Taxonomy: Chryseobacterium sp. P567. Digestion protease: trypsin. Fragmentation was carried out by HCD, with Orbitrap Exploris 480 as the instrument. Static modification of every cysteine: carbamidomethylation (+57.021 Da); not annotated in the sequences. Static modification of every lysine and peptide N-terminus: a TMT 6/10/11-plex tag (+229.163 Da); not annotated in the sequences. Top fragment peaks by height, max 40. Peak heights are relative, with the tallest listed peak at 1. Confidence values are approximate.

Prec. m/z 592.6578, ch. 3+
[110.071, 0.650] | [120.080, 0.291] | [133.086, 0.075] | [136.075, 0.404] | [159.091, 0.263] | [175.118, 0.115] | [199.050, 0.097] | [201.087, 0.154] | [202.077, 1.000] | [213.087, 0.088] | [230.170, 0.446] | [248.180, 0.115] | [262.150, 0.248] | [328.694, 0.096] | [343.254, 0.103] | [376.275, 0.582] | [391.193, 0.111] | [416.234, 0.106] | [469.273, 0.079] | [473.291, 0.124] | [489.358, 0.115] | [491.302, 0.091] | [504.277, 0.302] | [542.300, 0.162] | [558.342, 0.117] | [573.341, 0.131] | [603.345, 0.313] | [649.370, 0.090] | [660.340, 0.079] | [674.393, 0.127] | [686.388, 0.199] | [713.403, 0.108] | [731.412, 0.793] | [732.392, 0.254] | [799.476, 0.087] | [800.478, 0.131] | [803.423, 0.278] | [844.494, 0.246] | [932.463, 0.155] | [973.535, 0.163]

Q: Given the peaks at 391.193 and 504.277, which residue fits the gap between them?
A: Here the gap is 113.084, a match for leucine or isoleucine (L/I) with its residue mass of 113.084.

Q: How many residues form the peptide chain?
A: Number of residues: 14.

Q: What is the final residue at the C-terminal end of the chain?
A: R, arginine.

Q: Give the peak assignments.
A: 175.118 = y(1)+, 262.150 = y(2)+, 391.193 = y(3)+, 504.277 = y(4)+, 603.345 = y(5)+, 732.392 = y(6)+, 803.423 = y(7)+, 932.463 = y(8)+, 343.254 = b(1)+, 573.341 = b(3)+, 674.393 = b(4)+, 731.412 = b(5)+, 844.494 = b(6)+, 973.535 = b(7)+, 713.403 = b(5)-H2O+, 230.170 = tag ion

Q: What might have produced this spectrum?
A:
1. ITETGLEAEVLESR, probability 99%

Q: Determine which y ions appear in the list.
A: y1, y2, y3, y4, y5, y6, y7 and y8.

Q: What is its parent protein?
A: ABC transporter ATP-binding protein (EU348_15370, A0A411DQ50, Chryseobacterium indologenes), residues 264 to 277.

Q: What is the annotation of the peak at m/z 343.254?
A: Peak at m/z 343.254, assigned b(1)+: the first residue (I), charge 1+.